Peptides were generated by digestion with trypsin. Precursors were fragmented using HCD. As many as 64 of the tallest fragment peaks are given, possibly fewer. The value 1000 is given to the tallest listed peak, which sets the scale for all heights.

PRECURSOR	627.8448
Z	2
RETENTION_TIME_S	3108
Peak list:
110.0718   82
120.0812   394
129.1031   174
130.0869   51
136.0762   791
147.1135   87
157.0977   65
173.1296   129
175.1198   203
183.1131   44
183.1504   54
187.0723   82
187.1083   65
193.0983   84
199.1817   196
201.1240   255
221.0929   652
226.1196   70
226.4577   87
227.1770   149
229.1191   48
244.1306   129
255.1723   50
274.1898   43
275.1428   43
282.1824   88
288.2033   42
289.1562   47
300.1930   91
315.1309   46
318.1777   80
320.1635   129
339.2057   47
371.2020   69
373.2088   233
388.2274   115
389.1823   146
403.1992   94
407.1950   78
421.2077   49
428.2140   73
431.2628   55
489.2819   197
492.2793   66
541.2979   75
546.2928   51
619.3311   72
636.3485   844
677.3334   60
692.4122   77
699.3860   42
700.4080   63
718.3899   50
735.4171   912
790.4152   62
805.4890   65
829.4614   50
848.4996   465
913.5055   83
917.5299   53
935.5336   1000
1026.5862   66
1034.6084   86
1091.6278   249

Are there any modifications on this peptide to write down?
No, none to report.

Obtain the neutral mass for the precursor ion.
1253.675 Da, where the mass equals 2 times (m/z − 1.00728).

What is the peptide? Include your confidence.
YGVSLVFTNVR, 0.99

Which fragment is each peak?
120.0812 imm(F)
129.1031 int GV-28
136.0762 imm(Y)
157.0977 int GV
173.1296 int SL-28
175.1198 y1
183.1131 int SL-18
187.1083 int VS
193.0983 a2
201.1240 int SL
221.0929 b2
226.1196 int GVS-18
244.1306 int GVS
274.1898 y2
282.1824 int VSL-18
300.1930 int VSL
320.1635 b3
371.2020 y3-17
388.2274 y3
389.1823 b4-18
407.1950 b4
489.2819 y4
619.3311 precursor-17^2
636.3485 y5
718.3899 y6-17
735.4171 y6
848.4996 y7
917.5299 y8-18
935.5336 y8
1034.6084 y9
1091.6278 y10